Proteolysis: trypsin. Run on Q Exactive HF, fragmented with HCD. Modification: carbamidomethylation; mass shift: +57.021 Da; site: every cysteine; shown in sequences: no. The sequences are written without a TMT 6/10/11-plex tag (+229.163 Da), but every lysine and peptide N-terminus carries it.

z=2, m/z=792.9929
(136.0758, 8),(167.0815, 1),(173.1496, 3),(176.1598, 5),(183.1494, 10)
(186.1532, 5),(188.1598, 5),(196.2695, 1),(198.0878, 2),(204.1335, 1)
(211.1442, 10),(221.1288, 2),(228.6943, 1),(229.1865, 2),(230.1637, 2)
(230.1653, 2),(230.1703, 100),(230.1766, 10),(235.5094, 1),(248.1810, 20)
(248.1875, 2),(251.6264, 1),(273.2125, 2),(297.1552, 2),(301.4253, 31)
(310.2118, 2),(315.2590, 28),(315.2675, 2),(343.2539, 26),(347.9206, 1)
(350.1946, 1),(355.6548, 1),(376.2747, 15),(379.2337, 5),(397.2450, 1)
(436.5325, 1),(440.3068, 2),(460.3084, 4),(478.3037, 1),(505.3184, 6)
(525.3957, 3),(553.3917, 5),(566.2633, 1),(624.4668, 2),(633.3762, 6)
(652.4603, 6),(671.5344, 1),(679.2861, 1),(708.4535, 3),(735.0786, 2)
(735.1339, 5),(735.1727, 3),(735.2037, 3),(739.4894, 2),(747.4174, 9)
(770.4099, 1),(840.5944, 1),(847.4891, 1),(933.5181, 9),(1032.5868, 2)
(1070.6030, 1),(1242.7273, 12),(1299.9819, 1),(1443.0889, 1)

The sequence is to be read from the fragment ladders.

Precursor: m/z 792.9929; charge: 2+; neutral mass: 1583.971 Da.

Starting from water plus a proton (19.018), the y series reads from the C-terminus:
y1 376.2747: +357.2569 = K(+229.16)
y2 505.3184: +129.0437 = E
y3 633.3762: +128.0578 = Q
y4 747.4174: +114.0412 = N
y6 933.5181: +186.1007 = maybe S + V; order not shown
y7 1032.5868: +99.0687 = V
y9 1242.7273: +210.1405 = maybe L/I + P; order not shown
Beyond the last y ion, up to the whole peptide (MH+): 342.25 = L/I with the terminal +229.16

b ions: N-terminus first, starting mass one proton (1.007):
b1 343.2539: +342.2466 = L/I with the terminal +229.16
b2 440.3068: +97.0529 = P
b3 553.3917: +113.0849 = L/I
b4 652.4603: +99.0686 = V
b5 739.4894: +87.0291 = S

Given the precursor mass, the b ion at 739.4894 and the y ion at 747.4174 break bonds that are 99.08 apart: V

The peptide LPLVSVNQEK is the match, with a theoretical mass of 1583.965 Da. Telling L from I takes more than these masses.

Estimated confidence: confident, 99%
Peak annotations: {"intact tag": 230.1703, "PLV internal": 310.2118, "a1": 315.2590, "b1": 343.2539, "y1": 376.2747, "PLVS internal": 397.2450, "b2": 440.3068, "y2": 505.3184, "a3": 525.3957, "b3": 553.3917, "a4": 624.4668, "y3": 633.3762, "b4": 652.4603, "b5": 739.4894, "y4": 747.4174, "y6": 933.5181, "y7": 1032.5868, "y9": 1242.7273}